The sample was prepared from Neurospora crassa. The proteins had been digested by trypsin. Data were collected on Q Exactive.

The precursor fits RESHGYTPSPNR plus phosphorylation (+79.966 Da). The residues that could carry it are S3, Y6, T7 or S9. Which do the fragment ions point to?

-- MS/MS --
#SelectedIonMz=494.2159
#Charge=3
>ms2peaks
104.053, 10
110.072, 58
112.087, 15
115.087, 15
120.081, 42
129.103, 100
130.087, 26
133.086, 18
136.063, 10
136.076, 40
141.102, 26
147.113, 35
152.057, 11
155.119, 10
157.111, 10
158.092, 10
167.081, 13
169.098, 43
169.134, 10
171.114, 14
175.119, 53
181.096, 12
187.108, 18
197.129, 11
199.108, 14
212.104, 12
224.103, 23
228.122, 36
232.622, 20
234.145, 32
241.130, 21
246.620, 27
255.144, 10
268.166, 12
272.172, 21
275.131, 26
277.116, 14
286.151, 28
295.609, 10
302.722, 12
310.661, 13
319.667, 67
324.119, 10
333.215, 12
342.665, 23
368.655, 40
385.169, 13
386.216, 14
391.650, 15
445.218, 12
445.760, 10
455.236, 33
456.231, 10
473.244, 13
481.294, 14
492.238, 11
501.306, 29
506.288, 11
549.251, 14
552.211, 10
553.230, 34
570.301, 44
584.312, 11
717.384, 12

RES(+79.97)HGYTPSPNR, modified at S3. Supporting ion data: b4 2+ at 295.609 and b5 2+ at 324.119. Fit: S3, not Y6. b4 2+ at 295.609 and b5 2+ at 324.119 can be matched with the modification on S3, but not with it on T7. For b4 2+ at 295.609, y4 at 473.244 and y5 at 570.301, S3 gives a match and placement on S9 gives none.

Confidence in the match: secure
Fragment matches:
mz,ion
175.119,y1
386.216,y3
473.244,y4
570.301,y5
286.151,b2
295.609,b4 2+
324.119,b5 2+
158.092,y1-NH3
455.236,y4-H2O
228.122,y4-H2O 2+
246.620,b4-H3PO4 2+
549.251,b5-H3PO4
275.131,b5-H3PO4 2+
110.072,imm H
112.087,imm R-NH3
136.076,imm Y